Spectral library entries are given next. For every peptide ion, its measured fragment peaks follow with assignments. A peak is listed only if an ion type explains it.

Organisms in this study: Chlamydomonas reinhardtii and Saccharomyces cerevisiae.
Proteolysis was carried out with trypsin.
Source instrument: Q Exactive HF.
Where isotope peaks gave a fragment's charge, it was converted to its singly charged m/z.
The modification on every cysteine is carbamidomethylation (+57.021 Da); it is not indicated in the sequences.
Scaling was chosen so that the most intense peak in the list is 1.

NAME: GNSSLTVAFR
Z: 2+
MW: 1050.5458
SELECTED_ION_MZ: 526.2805
m/z  intensidade  atribuição
86.097  0.603  imm(L/I)
87.056  0.042  imm(N)
120.081  0.243  imm(F)
155.045  0.161  b2-NH3
158.093  0.044  y1-NH3
172.072  0.391  b2
173.129  0.099  int SL-CO
175.119  0.341  y1
183.114  0.051  int SL-H2O
187.145  0.061  int LT-CO
201.124  0.082  int SL
215.140  0.055  int LT
241.092  0.082  b3-H2O
242.078  0.066  b3-NH3
259.105  0.091  b3
305.160  0.039  y2-NH3
322.188  0.101  y2
328.127  0.043  b4-H2O
329.110  0.054  b4-NH3
376.197  0.047  y3-NH3
393.225  0.334  y3
492.294  0.357  y4
593.341  1.000  y5
706.426  0.399  y6
793.458  0.349  y7
862.480  0.038  y8-H2O
880.488  0.310  y8
Probability correct: 99%

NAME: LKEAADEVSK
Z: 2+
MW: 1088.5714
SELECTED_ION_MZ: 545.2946
m/z  intensidade  atribuição
84.045  0.031  imm(E-H2O)
84.081  0.312  imm(K-NH3)
86.097  0.121  imm(L/I)
101.108  0.038  imm(K)
102.055  0.034  imm(E)
129.102  1.000  y1-H2O
130.087  0.068  y1-NH3
147.113  0.155  y1
216.136  0.022  y2-H2O
225.160  0.017  b2-NH3
234.145  0.045  y2
242.186  0.080  b2
333.214  0.023  y3
462.257  0.028  y4
648.319  0.021  y6
719.355  0.070  y7
830.388  0.033  y8-H2O
831.376  0.019  y8-NH3
848.405  0.347  y8
959.460  0.028  y9-NH3
976.494  0.112  y9
Probability correct: 99%

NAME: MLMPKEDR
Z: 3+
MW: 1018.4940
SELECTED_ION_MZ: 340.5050
m/z  intensidade  atribuição
84.045  0.021  imm(E-H2O)
84.081  0.112  imm(K-NH3)
86.097  0.405  imm(L/I)
102.055  0.026  imm(E)
104.053  0.460  imm(M)
158.093  0.024  y1-NH3
175.119  0.287  y1
217.137  0.338  a2
226.155  0.061  int PK
245.131  0.037  b2
290.147  0.101  y2
419.189  0.142  y3
547.284  0.141  y4
644.336  1.000  y5
775.379  0.058  y6
Probability correct: 99%

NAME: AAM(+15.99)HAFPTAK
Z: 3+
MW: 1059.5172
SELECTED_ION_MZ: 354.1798
m/z  intensidade  atribuição
74.061  0.195  y1++
84.081  0.694  imm(K-NH3)
110.072  0.534  imm(H)
115.087  0.433  a2
120.081  1.000  imm(F)
129.102  0.915  y1-H2O
130.086  0.443  y1-NH3
143.082  0.179  b2
147.113  0.694  y1
218.150  0.242  y2
319.197  0.135  y3
416.252  0.503  y4
427.178  0.195  b4
634.350  0.158  y6
771.414  0.438  y7
Probability correct: 99%

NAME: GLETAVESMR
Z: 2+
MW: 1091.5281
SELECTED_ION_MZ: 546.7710
m/z  intensidade  atribuição
84.045  0.065  imm(E-H2O)
86.097  0.734  imm(L/I)
102.055  0.167  imm(E)
112.087  0.059  imm(R-NH3)
143.118  1.000  a2
171.113  0.616  b2
175.119  0.354  y1
300.157  0.083  b3
376.164  0.072  y3-NH3
393.192  0.247  y3
522.234  0.432  y4
621.300  0.573  y5
692.342  0.415  y6
793.387  0.538  y7
904.419  0.152  y8-H2O
922.429  0.279  y8
Probability correct: 99%